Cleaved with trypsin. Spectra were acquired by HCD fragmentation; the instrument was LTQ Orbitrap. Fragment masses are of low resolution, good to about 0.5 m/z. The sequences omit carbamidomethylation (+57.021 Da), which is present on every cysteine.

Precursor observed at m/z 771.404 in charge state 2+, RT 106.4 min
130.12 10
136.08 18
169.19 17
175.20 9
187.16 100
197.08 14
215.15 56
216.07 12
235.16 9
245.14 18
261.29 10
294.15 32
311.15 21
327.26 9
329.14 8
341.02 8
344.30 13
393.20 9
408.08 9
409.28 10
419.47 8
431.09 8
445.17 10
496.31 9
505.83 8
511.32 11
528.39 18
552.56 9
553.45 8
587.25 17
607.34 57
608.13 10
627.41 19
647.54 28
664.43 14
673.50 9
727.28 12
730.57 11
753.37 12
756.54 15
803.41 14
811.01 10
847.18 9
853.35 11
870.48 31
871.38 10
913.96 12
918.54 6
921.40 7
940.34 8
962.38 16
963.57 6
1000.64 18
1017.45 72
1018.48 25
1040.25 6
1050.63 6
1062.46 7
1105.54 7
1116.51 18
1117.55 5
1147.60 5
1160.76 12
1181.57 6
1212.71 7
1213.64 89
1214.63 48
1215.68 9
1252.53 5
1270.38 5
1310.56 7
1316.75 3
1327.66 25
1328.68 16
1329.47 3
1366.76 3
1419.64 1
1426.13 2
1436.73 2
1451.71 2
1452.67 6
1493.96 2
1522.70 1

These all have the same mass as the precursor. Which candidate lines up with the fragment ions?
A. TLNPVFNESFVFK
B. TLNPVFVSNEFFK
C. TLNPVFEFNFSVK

Choice A (TLNPVFNESFVFK). Match counts for b and y ions: 13 for A, 10 for B and 10 for C.

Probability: 0.99
What each peak is: 294.15 is y2, 393.20 is y3, 627.41 is y5, 756.54 is y6, 870.48 is y7, 1017.45 is y8, 1116.51 is y9, 1213.64 is y10, 607.34 is y10++, 1327.66 is y11, 664.43 is y11++, 215.15 is b2, 329.14 is b3, 130.12 is y1-NH3, 1310.56 is y11-NH3, 197.08 is b2-H2O, 311.15 is b3-H2O, 409.28 is b4-NH3, 187.16 is a2, 871.38 is y7 isotope, 1018.48 is y8 isotope, 1117.55 is y9 isotope, 1214.63 is y10 isotope, 1328.68 is y11 isotope